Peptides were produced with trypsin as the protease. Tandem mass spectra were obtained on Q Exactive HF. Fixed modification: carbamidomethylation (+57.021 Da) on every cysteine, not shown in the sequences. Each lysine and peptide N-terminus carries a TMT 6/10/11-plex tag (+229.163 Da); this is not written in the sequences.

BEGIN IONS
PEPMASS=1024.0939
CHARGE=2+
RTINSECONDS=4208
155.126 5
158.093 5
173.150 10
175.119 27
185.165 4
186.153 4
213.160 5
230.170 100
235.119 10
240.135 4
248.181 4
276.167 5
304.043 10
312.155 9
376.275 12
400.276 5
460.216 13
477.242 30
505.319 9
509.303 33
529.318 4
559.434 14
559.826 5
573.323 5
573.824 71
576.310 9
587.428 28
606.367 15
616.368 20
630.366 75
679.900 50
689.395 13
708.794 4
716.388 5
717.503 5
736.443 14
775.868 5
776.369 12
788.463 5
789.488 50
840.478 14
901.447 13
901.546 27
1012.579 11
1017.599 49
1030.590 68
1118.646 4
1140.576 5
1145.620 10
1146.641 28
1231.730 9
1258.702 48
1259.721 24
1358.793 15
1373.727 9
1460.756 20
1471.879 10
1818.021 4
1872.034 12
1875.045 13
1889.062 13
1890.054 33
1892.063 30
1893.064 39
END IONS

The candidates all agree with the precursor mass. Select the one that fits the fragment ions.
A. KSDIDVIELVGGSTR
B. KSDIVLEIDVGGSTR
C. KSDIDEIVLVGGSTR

Option: C; peptide: KSDIDEIVLVGGSTR.

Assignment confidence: 99%
Fragment ions: 175.119 [y1 +R], 276.167 [y2 +T], 477.242 [y5 +GGS], 576.310 [y6 +V], 689.395 [y7 +L], 788.463 [y8 +V], 901.546 [y9 +I], 1030.590 [y10 +E], 1145.620 [y11 +D], 1258.702 [y12 +I], 1373.727 [y13 +D], 1460.756 [y14 +S], 587.428 [b1 +K], 789.488 [b3 +SD], 1017.599 [b5 +ID], 1146.641 [b6 +E], 1259.721 [b7 +I], 630.366 [b7^2], 1358.793 [b8 +V], 679.900 [b8^2], 1471.879 [b9 +L], 736.443 [b9^2], 158.093 [y1-17], 460.216 [y5-17], 1012.579 [y10-18], 559.434 [a1], 1118.646 [a6], 1231.730 [a7], 185.165 [int IV-28], 213.160 [int IV], 230.170 [tag ion]